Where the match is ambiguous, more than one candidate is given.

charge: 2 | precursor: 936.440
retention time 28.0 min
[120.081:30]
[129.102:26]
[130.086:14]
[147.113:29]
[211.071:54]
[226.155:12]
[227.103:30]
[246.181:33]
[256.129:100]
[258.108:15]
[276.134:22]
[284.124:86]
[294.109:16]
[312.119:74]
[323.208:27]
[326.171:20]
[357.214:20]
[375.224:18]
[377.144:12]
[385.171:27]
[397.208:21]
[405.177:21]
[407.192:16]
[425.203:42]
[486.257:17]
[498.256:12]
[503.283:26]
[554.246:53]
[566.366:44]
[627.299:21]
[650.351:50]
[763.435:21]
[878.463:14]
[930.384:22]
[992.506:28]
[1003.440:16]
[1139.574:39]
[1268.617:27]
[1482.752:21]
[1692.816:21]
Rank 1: (ac)-M(ox)AETLEFNDIFQEVK, very high
PTMs: acetylation on the N-terminus and oxidation on M1
Molecular formula: C83H126N18O29S
Intensity explained: 37%
Bond coverage: 11 of 14
Observed mass: 1870.865 Da
Assigned peaks: 147.113 y1 +K, 246.181 y2 +V, 375.224 y3 +E, 503.283 y4 +Q, 650.351 y5 +F, 763.435 y6 +I, 878.463 y7 +D, 992.506 y8 +N, 1139.574 y9 +F, 1268.617 y10 +E, 1482.752 y12 +TL, 129.102 y1-H2O, 130.086 y1-NH3, 357.214 y3-H2O, 486.257 y4-NH3, 377.144 int FND, 405.177 int FQE, 120.081 immonium F

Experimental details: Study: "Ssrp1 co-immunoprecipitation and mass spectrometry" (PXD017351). In terms of species, the sample is from Mus musculus. Anti-HA magnetic bead immunoprecipitation from cell lysates, SDS elution, SDS-PAGE, digestion and labelling; EASY-nLC 1200 coupled to Q Exactive HF-X; searched with Proteome Discoverer 2.2. Experimental condition: strain: E14 embryonic stem cells; material: cells; treatment: bait: 3HA-Ssrp1; extract: anti-HA immunoprecipitation. The protease used was trypsin. Spectra were acquired by HCD fragmentation.